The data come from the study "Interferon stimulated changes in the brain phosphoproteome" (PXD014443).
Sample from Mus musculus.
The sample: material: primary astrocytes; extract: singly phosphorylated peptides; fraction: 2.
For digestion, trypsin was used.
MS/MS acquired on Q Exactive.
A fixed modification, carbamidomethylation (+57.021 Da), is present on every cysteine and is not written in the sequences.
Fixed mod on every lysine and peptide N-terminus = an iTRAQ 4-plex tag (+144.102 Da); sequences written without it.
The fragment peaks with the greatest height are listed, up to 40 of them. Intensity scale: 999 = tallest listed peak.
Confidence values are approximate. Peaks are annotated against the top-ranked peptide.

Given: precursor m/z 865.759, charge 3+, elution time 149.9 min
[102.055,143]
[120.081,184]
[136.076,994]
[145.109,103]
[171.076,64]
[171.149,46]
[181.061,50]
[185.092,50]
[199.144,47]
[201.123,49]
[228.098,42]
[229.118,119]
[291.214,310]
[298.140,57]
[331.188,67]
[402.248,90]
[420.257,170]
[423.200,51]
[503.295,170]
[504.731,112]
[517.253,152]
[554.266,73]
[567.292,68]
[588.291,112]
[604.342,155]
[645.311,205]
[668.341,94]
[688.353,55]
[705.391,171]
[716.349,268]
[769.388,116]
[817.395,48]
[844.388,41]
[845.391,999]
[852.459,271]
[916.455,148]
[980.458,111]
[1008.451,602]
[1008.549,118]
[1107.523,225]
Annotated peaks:
mz,ion
291.21,y1
420.26,y2
567.29,y3
668.34,y4
769.39,y5
916.46,y6
331.19,b1
517.25,b3
588.29,b4
645.31,b5
716.35,b6
845.39,b7
1008.45,b8
1107.52,b9
402.25,y2-H2O
503.30,y3-CH4SO
604.34,y4-CH4SO
705.39,y5-CH4SO
852.46,y6-CH4SO
1008.55,y8-CH4SO
688.35,a6
817.40,a7
980.46,a8
171.15,internal-VV-CO
199.14,internal-VV
201.12,internal-VE-CO
229.12,internal-VE
102.06,immonium E
120.08,immonium F
136.08,immonium Y
145.11,whole tag
Top candidate: WGEAGAEYVVESTGVFTTM[Oxidation]EK
Confidence: near certain
Modifications: oxidation on M19; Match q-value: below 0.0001; Measured neutral mass: 2594.255 Da; Order not shown by the fragments: G2-E3, V10-V15